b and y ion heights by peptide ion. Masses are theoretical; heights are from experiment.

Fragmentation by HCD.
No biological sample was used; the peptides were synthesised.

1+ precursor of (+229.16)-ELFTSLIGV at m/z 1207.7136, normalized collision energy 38
#1 359.213=100 b1
#2 472.297=79 b2
#3 619.365=59 b3
#4 720.413=39 b4
#5 807.445=57 b5
#6 920.529=11 b6
#7 1033.613=9 b7

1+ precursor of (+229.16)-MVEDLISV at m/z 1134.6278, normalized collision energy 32
#1 361.211=24 b1
#2 460.279=18 b2
#3 589.322=16 b3
#4 704.349=100 b4
#5 817.433=61 b5
#6 930.517=33 b6
#7 1017.549=9 b7

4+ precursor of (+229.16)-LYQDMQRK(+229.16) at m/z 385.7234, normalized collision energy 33
#1 266.692=4 y2 2+
#2 330.721=9 y3 2+
#3 376.276=17 y1
#4 396.242=61 y4 2+
#5 453.755=44 y5 2+
#6 506.318=32 b2
#7 517.784=100 y6 2+
#8 880.444=2 b5

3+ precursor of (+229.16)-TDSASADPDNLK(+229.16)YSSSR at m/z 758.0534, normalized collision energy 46
#1 175.119=45 y1
#2 262.151=11 y2
#3 331.218=25 b1
#4 349.183=8 y3
#5 436.215=20 y4
#6 446.245=100 b2
#7 533.277=55 b3
#8 535.314=7 y7 2+
#9 592.335=42 y8 2+
#10 599.278=25 y5
#11 604.314=43 b4
#12 691.346=40 b5
#13 698.375=39 y10 2+
#14 762.383=14 b6
#15 877.410=83 b7
#16 956.536=8 y6
#17 1183.663=6 y8
#18 1395.743=6 y10

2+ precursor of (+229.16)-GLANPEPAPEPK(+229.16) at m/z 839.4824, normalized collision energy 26
#1 287.192=5 b1
#2 376.276=3 y1
#3 400.276=17 b2
#4 434.260=2 y6 2+
#5 471.313=26 b3
#6 473.328=100 y2
#7 547.308=3 y8 2+
#8 585.356=84 b4
#9 602.371=2 y3
#10 604.330=2 y9 2+
#11 682.409=4 b5
#12 699.424=53 y4
#13 770.461=5 y5
#14 811.451=70 b6
#15 867.514=71 y6
#16 908.504=3 b7
#17 979.541=29 b8
#18 996.556=4 y7
#19 1093.609=48 y8
#20 1205.636=43 b10
#21 1207.652=11 y9
#22 1278.689=6 y10

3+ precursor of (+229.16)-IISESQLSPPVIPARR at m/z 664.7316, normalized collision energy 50
#1 175.119=74 y1
#2 250.159=5 y4 2+
#3 306.701=2 y5 2+
#4 331.220=2 y2
#5 343.254=100 b1
#6 404.761=9 y7 2+
#7 453.288=3 y8 2+
#8 456.338=73 b2
#9 499.310=17 y4
#10 543.370=51 b3
#11 612.394=5 y5
#12 672.413=69 b4
#13 711.462=3 y6
#14 759.445=33 b5
#15 808.515=9 y7
#16 887.504=17 b6
#17 905.568=4 y8
#18 1000.588=2 b7

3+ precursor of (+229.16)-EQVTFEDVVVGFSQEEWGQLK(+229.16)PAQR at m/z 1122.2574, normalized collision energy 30
#1 471.267=100 y4
#2 586.340=33 b3
#3 995.521=33 y15 2+
#4 1078.525=67 b7
#5 1144.123=33 y18 2+
#6 1177.594=33 b8
#7 1276.662=33 b9
#8 1447.752=67 b21 2+

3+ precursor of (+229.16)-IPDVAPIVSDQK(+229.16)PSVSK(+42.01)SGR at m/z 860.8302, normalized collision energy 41
#1 175.119=13 y1
#2 232.140=5 y2
#3 319.172=6 y3
#4 343.254=100 b1
#5 489.278=5 y4
#6 555.334=47 b3
#7 576.310=10 y5
#8 608.864=4 y9 2+
#9 654.402=18 b4
#10 672.893=18 y10 2+
#11 675.378=3 y6
#12 725.440=25 b5
#13 730.407=3 y11 2+
#14 762.410=4 y7
#15 773.923=3 y12 2+
#16 822.492=1 b6
#17 823.457=5 y13 2+
#18 859.463=42 y8
#19 928.526=6 y15 2+
#20 935.576=1 b7
#21 964.044=2 y16 2+
#22 1119.618=1 y19 2+
#23 1216.721=3 y9
#24 1344.780=7 y10
#25 1459.807=2 y11
#26 1546.839=5 y12
#27 1645.907=2 y13
#28 1856.044=1 y15

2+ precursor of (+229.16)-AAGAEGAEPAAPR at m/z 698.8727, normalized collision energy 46
#1 175.119=31 y1
#2 272.172=39 y2
#3 301.207=54 b1
#4 343.209=11 y3
#5 372.244=26 b2
#6 414.246=4 y4
#7 429.266=32 b3
#8 500.303=33 b4
#9 511.299=100 y5
#10 629.346=28 b5
#11 640.341=3 y6
#12 686.367=59 b6
#13 711.378=3 y7
#14 757.404=37 b7
#15 768.400=19 y8
#16 886.447=37 b8
#17 897.442=3 y9
#18 968.480=3 y10
#19 983.500=3 b9
#20 1025.501=6 y11
#21 1054.537=2 b10
#22 1096.538=7 y12

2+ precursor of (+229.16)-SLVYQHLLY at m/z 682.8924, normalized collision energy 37
#1 182.081=1 y1
#2 295.165=1 y2
#3 317.202=3 b1
#4 430.286=11 b2
#5 479.271=30 b6 2+
#6 529.355=47 b3
#7 535.813=5 b7 2+
#8 545.308=1 y4
#9 592.355=1 b8 2+
#10 692.418=38 b4
#11 820.477=100 b5
#12 957.536=3 b6